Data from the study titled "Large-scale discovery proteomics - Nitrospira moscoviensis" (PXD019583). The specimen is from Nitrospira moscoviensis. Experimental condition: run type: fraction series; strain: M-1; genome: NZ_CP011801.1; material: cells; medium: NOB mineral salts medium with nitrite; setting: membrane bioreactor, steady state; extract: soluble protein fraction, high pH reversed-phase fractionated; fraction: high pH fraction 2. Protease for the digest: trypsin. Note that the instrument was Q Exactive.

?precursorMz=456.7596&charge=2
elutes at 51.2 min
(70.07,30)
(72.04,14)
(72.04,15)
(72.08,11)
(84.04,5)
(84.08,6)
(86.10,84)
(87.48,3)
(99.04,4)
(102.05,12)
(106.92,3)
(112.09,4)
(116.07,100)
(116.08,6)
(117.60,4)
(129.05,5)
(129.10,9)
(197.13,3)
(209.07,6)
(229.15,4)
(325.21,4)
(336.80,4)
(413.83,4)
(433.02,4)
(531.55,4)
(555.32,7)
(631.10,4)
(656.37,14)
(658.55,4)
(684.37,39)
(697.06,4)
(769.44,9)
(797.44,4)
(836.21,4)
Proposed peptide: RGVLEELP
Probability correct: 90%
Chemical formula: C40H69N11O13 | Bond coverage: 3 of 7 | Source protein: Putative Helicase (C-terminal) (NITMOv2_2415, A0A0K2GCZ6) | Observed mass: 911.505 Da
Marked peaks:
(70.07,30) [immonium P]
(72.04,14) [?]
(72.04,15) [?]
(72.08,11) [immonium V]
(84.04,5) [immonium E-H2O]
(84.08,6) [?]
(86.10,84) [immonium L/I]
(87.48,3) [?]
(99.04,4) [?]
(102.05,12) [immonium E]
(106.92,3) [?]
(112.09,4) [immonium R-NH3]
(116.07,100) [y1]
(116.08,6) [?]
(117.60,4) [?]
(129.05,5) [?]
(129.10,9) [?]
(197.13,3) [?]
(209.07,6) [?]
(229.15,4) [y2]
(325.21,4) [?]
(336.80,4) [?]
(413.83,4) [?]
(433.02,4) [?]
(531.55,4) [?]
(555.32,7) [b5]
(631.10,4) [?]
(656.37,14) [a6]
(658.55,4) [?]
(684.37,39) [b6]
(697.06,4) [?]
(769.44,9) [?]
(797.44,4) [b7]
(836.21,4) [?]